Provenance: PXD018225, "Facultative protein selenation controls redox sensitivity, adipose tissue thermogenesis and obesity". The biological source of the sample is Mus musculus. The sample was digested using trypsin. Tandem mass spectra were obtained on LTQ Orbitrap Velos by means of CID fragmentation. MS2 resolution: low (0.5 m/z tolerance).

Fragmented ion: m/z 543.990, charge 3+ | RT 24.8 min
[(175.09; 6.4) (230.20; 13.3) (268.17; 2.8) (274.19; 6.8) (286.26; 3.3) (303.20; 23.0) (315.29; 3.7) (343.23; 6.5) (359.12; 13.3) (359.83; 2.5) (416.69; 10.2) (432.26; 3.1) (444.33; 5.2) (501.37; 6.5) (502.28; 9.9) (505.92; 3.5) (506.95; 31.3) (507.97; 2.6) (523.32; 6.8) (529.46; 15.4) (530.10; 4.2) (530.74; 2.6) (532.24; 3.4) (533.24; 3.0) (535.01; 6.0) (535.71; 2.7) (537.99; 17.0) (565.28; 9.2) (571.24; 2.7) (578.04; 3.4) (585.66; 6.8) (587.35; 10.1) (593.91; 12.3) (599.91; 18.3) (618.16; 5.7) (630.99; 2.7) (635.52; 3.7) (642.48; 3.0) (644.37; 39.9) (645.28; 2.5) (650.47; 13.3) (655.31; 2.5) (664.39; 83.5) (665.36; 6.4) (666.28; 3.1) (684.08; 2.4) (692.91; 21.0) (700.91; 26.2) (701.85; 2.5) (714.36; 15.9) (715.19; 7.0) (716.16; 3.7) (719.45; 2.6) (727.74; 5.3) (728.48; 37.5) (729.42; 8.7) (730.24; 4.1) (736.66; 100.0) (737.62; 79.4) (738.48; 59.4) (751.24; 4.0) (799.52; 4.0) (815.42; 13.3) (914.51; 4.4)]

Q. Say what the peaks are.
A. 664.39 [b8++], 644.37 [y10++], 728.48 [b10++], 506.95 [b6++], 303.20 [y3+], 692.91 [b9++], 599.91 [b7++], 537.99 [precursor-H2O+++], 593.91 [y9++], 565.28 [y8++], 501.37 [b3+], 343.23 [b1+], 175.09 [y1+], 618.16 [y5+], 444.33 [b2+], 315.29 [a1+], 432.26 [y4+]

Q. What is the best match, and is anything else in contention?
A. [TMT6plex]-LTGPGK[TMT6plex]WEGAR
Certainty: very strong

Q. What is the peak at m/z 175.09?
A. The peak at m/z 175.09 comes from y1+, that is, the last residue (R), charge 1+.

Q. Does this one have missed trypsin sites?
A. After K6; 1 in total.

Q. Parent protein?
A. Flavin-containing monooxygenase 1 (Fmo1, P50285), residues 475 to 485.